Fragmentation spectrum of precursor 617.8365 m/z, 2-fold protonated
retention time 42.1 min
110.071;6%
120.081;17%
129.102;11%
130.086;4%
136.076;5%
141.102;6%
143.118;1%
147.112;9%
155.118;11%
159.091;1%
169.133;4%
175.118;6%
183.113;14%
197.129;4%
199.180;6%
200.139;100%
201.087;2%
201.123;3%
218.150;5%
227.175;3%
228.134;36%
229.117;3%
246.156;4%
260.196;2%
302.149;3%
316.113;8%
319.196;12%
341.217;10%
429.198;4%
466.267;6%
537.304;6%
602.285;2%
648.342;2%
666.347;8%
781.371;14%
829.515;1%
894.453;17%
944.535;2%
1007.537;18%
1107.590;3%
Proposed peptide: NILLDEAFTAK, 99%
Modifications: none
Calculated mass: 1233.6605 Da
Precursor error: -1.7 ppm
Cleavages seen: 9 of 10
Protein: Interleukin-1 receptor-associated kinase 4 (IRAK4, Q9NWZ3)
Protein positions: 316-326
Taxon: Homo sapiens
Residues whose order the peaks leave open: N1-I2
Peaks accounted for: [(200.139, "a2"), (228.134, "b2"), (1007.537, "y9"), (894.453, "y8"), (120.081, "imm(F)"), (781.371, "y7"), (319.196, "y3"), (129.102, "y1-H2O"), (341.217, "b3"), (147.112, "y1"), (316.113, "internal DEA"), (666.347, "y6"), (466.267, "y4"), (199.180, "internal IL-CO"), (537.304, "y5"), (218.150, "y2"), (429.198, "internal LDEA"), (130.086, "y1-NH3"), (201.123, "y2-NH3"), (227.175, "internal IL"), (229.117, "internal LD"), (201.087, "internal EA")]

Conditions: The analysed material came from Homo sapiens. Sample conditions: run type: fraction series; strain: HCCLM3; material: cells; health: hepatocellular carcinoma; method: Q Exactive, data-dependent LC-MS/MS. The experiment used HCD for fragmentation.